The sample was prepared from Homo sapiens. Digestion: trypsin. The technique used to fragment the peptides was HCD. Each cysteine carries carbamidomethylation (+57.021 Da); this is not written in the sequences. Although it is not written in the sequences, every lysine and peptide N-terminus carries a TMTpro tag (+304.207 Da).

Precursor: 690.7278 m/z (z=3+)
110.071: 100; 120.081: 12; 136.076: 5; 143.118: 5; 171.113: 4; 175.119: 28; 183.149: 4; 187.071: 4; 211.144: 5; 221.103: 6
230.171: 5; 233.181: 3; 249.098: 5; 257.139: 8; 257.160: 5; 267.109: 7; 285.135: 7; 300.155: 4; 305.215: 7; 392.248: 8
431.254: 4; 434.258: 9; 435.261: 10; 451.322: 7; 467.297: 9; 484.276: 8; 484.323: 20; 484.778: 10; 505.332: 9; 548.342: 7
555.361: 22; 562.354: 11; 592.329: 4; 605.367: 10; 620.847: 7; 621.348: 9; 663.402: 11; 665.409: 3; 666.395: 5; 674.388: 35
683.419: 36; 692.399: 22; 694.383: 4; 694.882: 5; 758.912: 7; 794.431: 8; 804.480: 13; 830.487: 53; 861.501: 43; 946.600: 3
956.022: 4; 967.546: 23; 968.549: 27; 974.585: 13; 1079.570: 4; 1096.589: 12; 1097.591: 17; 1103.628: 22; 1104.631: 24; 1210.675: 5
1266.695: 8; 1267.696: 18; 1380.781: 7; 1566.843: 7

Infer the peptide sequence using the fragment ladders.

Precursor record: m/z 690.7278 | charge 3+ | neutral mass 2069.162 Da.

The y-ion series, read from the C-terminus, with a start of 19.018 (water plus a proton):
y1 175.119: +156.101 = R
y 484.323: +309.204 = an unresolved gap
y 555.361: +71.038 = A
y 683.419: +128.058 = Q
y 830.487: +147.068 = F
y 967.546: +137.059 = H
y 1096.589: +129.043 = E
y 1266.695: +170.106 = a gap, perhaps A + V, or G + L/I
Difference between MH+ and the last y ion: 803.47 = an unresolved gap

Reading the b ions from the N-terminus, with a proton (1.007) as the start:
b1 392.248: +391.241 = S with the terminal +304.21
b2 505.332: +113.084 = L/I
b3 562.354: +57.022 = G
b5 804.480: +242.126 = a gap, perhaps E + L/I
b6 861.501: +57.021 = G
b7 974.585: +113.084 = L/I
b8 1103.628: +129.043 = E

So far the sequence reads SLG[242.126]GLEHFQA[309.204]R, with masses in place of the unread parts. Any L could be I.

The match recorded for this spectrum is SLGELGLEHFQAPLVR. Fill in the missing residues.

- EL: calculated 242.127, observed 242.126
- PLV: calculated 309.205, observed 309.204
The peptide's calculated mass is 2069.159 Da.

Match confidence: 99%
Explained peaks: 110.071 is imm H, 120.081 is imm F, 143.118 is int. LG-CO, 171.113 is int. LG, 175.119 is y1, 183.149 is int. PL-CO, 187.071 is int. GE, 211.144 is int. PL, 249.098 is int. EH-H2O, 257.139 is int. HF-CO, 257.160 is y2-NH3, 267.109 is int. EH, 285.135 is int. HF, 300.155 is int. LGE, 305.215 is tag ion, 392.248 is b1, 467.297 is y4-NH3, 484.276 is y8++, 484.323 is y4, 484.778 is y8++ isotope, 505.332 is b2, 555.361 is y5, 562.354 is b3, 620.847 is b9++, 621.348 is b9++ isotope, 666.395 is y6-NH3, 683.419 is y6, 694.383 is b10++, 694.882 is b10++ isotope, 804.480 is b5, 830.487 is y7, 861.501 is b6, 967.546 is y8, 968.549 is y8 isotope, 974.585 is b7, 1079.570 is y9-NH3, 1096.589 is y9, 1103.628 is b8, 1104.631 is b8 isotope, 1266.695 is y11